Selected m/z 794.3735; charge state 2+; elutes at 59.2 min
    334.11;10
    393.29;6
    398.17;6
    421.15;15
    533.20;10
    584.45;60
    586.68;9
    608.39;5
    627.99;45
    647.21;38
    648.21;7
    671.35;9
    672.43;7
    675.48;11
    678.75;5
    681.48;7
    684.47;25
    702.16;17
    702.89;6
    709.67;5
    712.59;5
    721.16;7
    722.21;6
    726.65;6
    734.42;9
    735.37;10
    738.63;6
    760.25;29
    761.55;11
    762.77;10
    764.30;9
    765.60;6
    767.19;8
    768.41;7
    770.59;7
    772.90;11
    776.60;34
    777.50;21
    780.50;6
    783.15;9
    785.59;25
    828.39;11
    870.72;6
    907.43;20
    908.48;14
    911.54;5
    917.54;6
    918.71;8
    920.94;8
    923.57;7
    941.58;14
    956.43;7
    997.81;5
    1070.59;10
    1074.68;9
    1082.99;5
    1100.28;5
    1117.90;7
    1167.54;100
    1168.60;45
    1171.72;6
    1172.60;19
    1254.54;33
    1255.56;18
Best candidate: GYLSPYFINN(+0.98)QDR
Posterior probability: 60%
Also possible: GYLSPYFINNQ(+0.98)DR, 25%; GYLSPYFIN(+0.98)NQDR, 10%
Fragment ions (best match): [(1167.54, "y(9)"), (584.45, "y(9)²⁺"), (1168.60, "y(9)+i"), (627.99, "y(10)²⁺"), (647.21, "y(5)"), (1254.54, "y(10)"), (760.25, "y(6)"), (785.59, "prec-H2O²⁺"), (684.47, "y(11)²⁺"), (907.43, "y(7)"), (1255.56, "y(10)+i"), (421.15, "b(4)"), (941.58, "b(8)"), (908.48, "y(7)+i"), (675.48, "y(11)-H2O²⁺"), (828.39, "b(7)"), (533.20, "y(4)"), (1070.59, "y(8)"), (334.11, "b(3)"), (648.21, "y(5)+i"), (923.57, "b(8)-H2O"), (393.29, "a(4)")]

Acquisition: Sample conditions: organism: groundwater microbial community; material: filtered groundwater biomass; setting: high-CO2 cold-water geyser groundwater; extract: SDS protein extract, in-gel tryptic digest. Peptides were generated by digestion with trypsin. Acquisition details: instrument LTQ Orbitrap Elite, fragmentation CID. MS2 resolution: low (0.5 m/z tolerance).